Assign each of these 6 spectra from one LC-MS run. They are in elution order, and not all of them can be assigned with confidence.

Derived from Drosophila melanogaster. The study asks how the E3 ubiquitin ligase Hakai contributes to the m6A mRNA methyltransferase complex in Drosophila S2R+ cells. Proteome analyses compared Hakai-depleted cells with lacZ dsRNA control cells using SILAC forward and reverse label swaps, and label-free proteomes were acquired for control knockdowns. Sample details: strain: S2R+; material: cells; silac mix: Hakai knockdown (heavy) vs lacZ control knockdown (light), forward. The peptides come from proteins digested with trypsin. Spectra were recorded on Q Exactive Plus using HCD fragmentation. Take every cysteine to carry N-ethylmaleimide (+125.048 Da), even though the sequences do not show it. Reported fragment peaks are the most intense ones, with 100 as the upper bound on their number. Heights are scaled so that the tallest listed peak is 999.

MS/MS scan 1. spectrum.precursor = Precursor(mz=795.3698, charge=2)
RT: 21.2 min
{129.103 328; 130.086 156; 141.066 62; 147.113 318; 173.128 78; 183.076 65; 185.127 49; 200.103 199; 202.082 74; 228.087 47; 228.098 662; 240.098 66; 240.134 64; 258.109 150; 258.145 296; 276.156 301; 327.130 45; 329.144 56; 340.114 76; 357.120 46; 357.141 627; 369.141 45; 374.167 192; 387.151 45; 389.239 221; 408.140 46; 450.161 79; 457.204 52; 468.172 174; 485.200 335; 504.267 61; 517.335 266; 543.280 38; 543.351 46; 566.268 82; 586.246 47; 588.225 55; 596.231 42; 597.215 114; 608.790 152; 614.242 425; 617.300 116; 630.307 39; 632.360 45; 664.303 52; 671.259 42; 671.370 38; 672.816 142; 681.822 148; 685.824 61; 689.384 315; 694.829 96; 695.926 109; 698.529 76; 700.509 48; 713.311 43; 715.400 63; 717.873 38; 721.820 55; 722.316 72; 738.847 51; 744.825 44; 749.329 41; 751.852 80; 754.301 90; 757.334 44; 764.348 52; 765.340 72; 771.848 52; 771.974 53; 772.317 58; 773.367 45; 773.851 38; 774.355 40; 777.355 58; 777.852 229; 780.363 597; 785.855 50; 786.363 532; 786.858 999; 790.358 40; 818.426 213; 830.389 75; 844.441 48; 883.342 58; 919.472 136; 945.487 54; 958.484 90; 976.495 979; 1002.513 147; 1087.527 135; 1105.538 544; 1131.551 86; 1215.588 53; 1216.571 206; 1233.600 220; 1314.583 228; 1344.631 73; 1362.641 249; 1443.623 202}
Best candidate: (+26)-SNEQEGTEGDKIEK
Est. probability: 65%
Peak annotations: 129.103 -> y1-H2O, 130.086 -> y1-NH3, 147.113 -> y1, 200.103 -> a2, 228.098 -> b2, 240.098 -> internal EQ-H2O, 258.109 -> internal EQ, 258.145 -> y2-H2O, 276.156 -> y2, 329.144 -> a3, 340.114 -> b3-NH3, 357.141 -> b3, 369.141 -> internal EQE-H2O, 387.151 -> internal EQE, 389.239 -> y3, 457.204 -> a4, 468.172 -> b4-NH3, 485.200 -> b4, 517.335 -> y4, 586.246 -> a5, 596.231 -> b5-H2O, 597.215 -> b5-NH3, 608.790 -> y11-NH3++, 614.242 -> b5, 617.300 -> y11++, 632.360 -> y5, 671.259 -> b6, 671.370 -> y6-H2O, 672.816 -> y12-H2O++, 681.822 -> y12++, 689.384 -> y6, 713.311 -> b13-H2O++, 722.316 -> b13++, 738.847 -> y13++, 754.301 -> b7-H2O, 772.317 -> b7, 786.363 -> precursor-H2O++, 786.858 -> precursor-NH3++, 818.426 -> y7, 883.342 -> b8-H2O, 919.472 -> y8, 958.484 -> y9-H2O, 976.495 -> y9, 1087.527 -> y10-H2O, 1105.538 -> y10, 1215.588 -> y11-H2O, 1216.571 -> y11-NH3, 1233.600 -> y11, 1314.583 -> b12, 1344.631 -> y12-H2O, 1362.641 -> y12, 1443.623 -> b13

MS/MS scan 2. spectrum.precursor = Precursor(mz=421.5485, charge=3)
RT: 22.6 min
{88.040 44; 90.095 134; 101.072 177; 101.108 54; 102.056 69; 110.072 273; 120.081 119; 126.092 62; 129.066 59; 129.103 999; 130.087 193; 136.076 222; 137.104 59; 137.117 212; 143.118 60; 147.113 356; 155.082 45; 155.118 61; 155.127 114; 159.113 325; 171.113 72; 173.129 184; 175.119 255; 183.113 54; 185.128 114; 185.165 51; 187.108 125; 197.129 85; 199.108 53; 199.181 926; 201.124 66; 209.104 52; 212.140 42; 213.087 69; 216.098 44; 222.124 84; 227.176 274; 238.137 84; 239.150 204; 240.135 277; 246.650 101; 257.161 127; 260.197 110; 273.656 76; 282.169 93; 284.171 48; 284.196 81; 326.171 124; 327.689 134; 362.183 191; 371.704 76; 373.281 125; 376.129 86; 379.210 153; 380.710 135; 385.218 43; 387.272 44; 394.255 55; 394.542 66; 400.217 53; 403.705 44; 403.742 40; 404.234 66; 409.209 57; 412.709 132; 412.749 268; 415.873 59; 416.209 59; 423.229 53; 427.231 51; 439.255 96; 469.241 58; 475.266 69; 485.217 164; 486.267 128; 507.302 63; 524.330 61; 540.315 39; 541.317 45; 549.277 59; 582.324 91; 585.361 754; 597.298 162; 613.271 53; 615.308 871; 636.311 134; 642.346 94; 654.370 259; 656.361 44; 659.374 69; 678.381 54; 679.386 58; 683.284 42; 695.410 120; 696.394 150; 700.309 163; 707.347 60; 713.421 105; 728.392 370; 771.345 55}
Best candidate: (ac)-KAHLASQYM(ox)R
Est. probability: 35%
Peak annotations: 101.072 -> immonium Q, 101.108 -> immonium K, 110.072 -> immonium H, 136.076 -> immonium Y, 143.118 -> a1, 171.113 -> b1, 175.119 -> y1, 238.137 -> b4-NH3++, 246.650 -> b4++, 273.656 -> b5-NH3++, 282.169 -> b5++, 362.183 -> b3-NH3, 379.210 -> b3, 380.710 -> b7-H2O++, 400.217 -> precursor-CH4SO+++, 415.873 -> precursor-NH3+++, 416.209 -> precursor-NH3+++ 13C, 475.266 -> b4-NH3, 485.217 -> y3, 549.277 -> y4-CH4SO, 613.271 -> y4, 636.311 -> y5-CH4SO, 683.284 -> y5-NH3, 700.309 -> y5, 707.347 -> y6-CH4SO, 771.345 -> y6

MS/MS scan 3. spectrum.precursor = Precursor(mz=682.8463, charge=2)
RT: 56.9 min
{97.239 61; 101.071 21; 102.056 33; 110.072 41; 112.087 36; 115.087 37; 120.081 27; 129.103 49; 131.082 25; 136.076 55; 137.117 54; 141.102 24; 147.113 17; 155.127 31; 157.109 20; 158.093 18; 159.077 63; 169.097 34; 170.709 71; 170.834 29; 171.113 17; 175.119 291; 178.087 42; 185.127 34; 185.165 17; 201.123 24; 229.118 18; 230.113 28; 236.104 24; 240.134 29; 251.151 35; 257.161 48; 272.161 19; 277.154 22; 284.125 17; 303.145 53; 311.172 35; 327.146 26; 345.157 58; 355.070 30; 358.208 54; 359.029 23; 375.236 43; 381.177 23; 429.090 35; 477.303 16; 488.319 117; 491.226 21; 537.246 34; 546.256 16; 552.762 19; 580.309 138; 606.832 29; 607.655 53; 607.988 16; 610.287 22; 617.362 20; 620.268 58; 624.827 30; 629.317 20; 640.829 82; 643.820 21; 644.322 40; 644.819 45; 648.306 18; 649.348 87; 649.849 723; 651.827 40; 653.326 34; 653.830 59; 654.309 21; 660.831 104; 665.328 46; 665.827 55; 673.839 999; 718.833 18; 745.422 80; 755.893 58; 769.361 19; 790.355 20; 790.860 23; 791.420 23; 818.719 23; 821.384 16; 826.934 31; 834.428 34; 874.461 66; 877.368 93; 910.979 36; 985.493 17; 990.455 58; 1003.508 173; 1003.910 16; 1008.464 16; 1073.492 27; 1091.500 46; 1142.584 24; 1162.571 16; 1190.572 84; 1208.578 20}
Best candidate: (ac)-YREEQEITVR
Est. probability: 85%
Peak annotations: 101.071 -> immonium Q, 102.056 -> immonium E, 112.087 -> immonium R-NH3, 136.076 -> immonium Y, 157.109 -> y1-H2O, 158.093 -> y1-NH3, 175.119 -> y1, 178.087 -> a1, 201.123 -> internal TV, 257.161 -> y2-NH3, 345.157 -> b2-NH3, 358.208 -> y3-NH3, 375.236 -> y3, 488.319 -> y4, 491.226 -> b3, 537.246 -> b8-H2O++, 546.256 -> b8++, 580.309 -> y9++, 617.362 -> y5, 620.268 -> b4, 673.839 -> precursor-H2O++, 745.422 -> y6, 874.461 -> y7, 877.368 -> b6, 985.493 -> y8-H2O, 990.455 -> b7, 1003.508 -> y8, 1073.492 -> b8-H2O, 1091.500 -> b8, 1142.584 -> y9-NH3, 1162.571 -> a9, 1190.572 -> b9

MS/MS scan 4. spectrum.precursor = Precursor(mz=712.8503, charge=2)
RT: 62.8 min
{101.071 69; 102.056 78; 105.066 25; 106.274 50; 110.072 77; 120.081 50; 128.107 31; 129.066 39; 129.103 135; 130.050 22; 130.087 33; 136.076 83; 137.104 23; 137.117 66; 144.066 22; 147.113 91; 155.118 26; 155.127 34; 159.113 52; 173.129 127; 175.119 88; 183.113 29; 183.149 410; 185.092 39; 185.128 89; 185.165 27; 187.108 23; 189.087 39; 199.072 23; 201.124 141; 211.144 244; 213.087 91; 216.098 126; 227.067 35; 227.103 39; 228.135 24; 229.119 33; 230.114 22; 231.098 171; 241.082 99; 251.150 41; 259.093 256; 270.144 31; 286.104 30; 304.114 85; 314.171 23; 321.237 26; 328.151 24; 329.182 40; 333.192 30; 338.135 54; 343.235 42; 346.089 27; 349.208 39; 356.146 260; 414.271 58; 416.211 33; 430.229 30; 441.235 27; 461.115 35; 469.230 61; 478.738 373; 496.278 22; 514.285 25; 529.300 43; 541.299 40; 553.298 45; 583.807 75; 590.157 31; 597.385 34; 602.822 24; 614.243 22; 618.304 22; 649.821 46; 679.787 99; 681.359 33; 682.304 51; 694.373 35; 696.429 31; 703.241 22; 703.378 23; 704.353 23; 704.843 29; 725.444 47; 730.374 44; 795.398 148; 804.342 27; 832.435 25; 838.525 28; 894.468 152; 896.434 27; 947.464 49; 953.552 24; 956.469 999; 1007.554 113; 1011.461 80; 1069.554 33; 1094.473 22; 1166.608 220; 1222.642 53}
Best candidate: (ac)-SEPIPESNDAPVK
Est. probability: 85%
Peak annotations: 102.056 -> a1, 129.103 -> y1-H2O, 130.050 -> b1, 130.087 -> y1-NH3, 147.113 -> y1, 183.149 -> internal PI-CO, 211.144 -> internal PI, 227.103 -> internal EP, 231.098 -> a2, 241.082 -> b2-H2O, 259.093 -> b2, 328.151 -> a3, 338.135 -> b3-H2O, 343.235 -> y3, 356.146 -> b3, 414.271 -> y4, 441.235 -> a4, 469.230 -> b4, 478.738 -> y9++, 529.300 -> y5, 583.807 -> y11++, 614.243 -> internal PESNDA, 730.374 -> y7, 956.469 -> y9, 1069.554 -> y10, 1166.608 -> y11

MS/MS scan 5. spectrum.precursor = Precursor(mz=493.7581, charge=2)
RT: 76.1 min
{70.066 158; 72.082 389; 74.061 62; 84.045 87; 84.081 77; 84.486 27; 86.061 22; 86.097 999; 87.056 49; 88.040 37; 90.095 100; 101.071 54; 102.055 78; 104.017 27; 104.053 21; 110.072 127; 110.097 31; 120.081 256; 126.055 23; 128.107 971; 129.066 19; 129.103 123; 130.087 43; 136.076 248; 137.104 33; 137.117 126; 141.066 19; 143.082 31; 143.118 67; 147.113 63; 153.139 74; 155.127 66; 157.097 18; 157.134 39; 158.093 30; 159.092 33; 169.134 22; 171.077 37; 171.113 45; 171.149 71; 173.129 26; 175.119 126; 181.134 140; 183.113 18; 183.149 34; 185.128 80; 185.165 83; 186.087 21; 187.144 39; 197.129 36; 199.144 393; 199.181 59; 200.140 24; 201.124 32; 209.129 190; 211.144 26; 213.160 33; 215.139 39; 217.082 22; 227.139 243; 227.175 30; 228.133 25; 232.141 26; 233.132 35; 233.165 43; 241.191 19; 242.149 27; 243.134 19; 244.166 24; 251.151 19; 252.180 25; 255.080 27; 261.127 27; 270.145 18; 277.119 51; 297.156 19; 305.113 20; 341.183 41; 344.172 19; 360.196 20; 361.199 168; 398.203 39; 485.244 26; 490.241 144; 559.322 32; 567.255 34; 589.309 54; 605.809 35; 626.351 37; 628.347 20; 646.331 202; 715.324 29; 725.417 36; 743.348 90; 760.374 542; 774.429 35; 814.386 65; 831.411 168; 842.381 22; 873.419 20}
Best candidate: (ac)-LANGVEWR
Est. probability: 85%
Peak annotations: 72.082 -> immonium V, 84.045 -> immonium E-H2O, 86.097 -> immonium L/I, 87.056 -> immonium N, 102.055 -> immonium E, 128.107 -> a1, 129.103 -> internal GV-CO, 157.097 -> internal GV, 158.093 -> y1-NH3, 159.092 -> immonium W, 175.119 -> y1, 186.087 -> internal AN, 199.144 -> a2, 209.129 -> b2-H2O, 227.139 -> b2, 341.183 -> b3, 344.172 -> y2-NH3, 361.199 -> y2, 398.203 -> b4, 485.244 -> precursor-NH3++, 490.241 -> y3, 589.309 -> y4, 646.331 -> y5, 743.348 -> y6-NH3, 760.374 -> y6, 814.386 -> y7-NH3, 831.411 -> y7

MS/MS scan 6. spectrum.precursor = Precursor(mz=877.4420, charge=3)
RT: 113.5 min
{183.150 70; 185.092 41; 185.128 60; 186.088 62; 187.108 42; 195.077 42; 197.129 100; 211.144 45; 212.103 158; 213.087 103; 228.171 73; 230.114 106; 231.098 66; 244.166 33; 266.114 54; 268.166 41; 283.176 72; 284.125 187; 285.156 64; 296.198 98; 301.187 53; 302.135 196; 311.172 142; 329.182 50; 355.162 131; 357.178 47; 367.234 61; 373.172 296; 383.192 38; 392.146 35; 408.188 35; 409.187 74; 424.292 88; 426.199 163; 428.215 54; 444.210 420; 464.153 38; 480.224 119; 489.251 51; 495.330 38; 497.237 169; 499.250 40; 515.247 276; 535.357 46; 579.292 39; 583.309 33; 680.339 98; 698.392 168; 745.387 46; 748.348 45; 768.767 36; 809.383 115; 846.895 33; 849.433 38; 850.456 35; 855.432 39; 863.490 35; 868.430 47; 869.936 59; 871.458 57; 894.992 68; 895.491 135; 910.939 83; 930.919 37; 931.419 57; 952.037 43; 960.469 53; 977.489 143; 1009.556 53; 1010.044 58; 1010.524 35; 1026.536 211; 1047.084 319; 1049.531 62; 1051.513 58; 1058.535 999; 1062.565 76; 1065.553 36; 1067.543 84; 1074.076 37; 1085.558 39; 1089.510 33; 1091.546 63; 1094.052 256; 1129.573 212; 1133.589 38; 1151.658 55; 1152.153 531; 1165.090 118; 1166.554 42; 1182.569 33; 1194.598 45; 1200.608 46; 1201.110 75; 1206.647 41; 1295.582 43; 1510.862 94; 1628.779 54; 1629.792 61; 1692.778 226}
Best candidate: (ac)-TSAAAAPVVKPQTAEDELETVASM(ox)R
Est. probability: 80%
Peak annotations: 197.129 -> internal PV, 212.103 -> internal QT-H2O, 213.087 -> b2-H2O, 228.171 -> internal VK, 230.114 -> internal QT, 231.098 -> b2, 268.166 -> internal APV, 284.125 -> b3-H2O, 285.156 -> internal AAAA, 296.198 -> internal PVV, 302.135 -> b3, 311.172 -> internal AAAP, 355.162 -> b4-H2O, 367.234 -> internal APVV, 373.172 -> b4, 409.187 -> y3, 424.292 -> internal PVVK, 426.199 -> b5-H2O, 444.210 -> b5, 480.224 -> y4, 497.237 -> b6-H2O, 515.247 -> b6, 579.292 -> y5, 680.339 -> y6, 745.387 -> y7-CH4SO, 809.383 -> y7, 846.895 -> y15++, 910.939 -> y16++, 960.469 -> y17++, 1026.536 -> y19-CH4SO++, 1049.531 -> y19-H2O++, 1051.513 -> y9, 1058.535 -> y19++, 1094.052 -> y20++, 1129.573 -> y21++, 1165.090 -> y22++, 1200.608 -> y23++, 1201.110 -> y23++ 13C, 1295.582 -> y11, 1628.779 -> y15-CH4SO, 1629.792 -> y15-CH4SO 13C, 1692.778 -> y15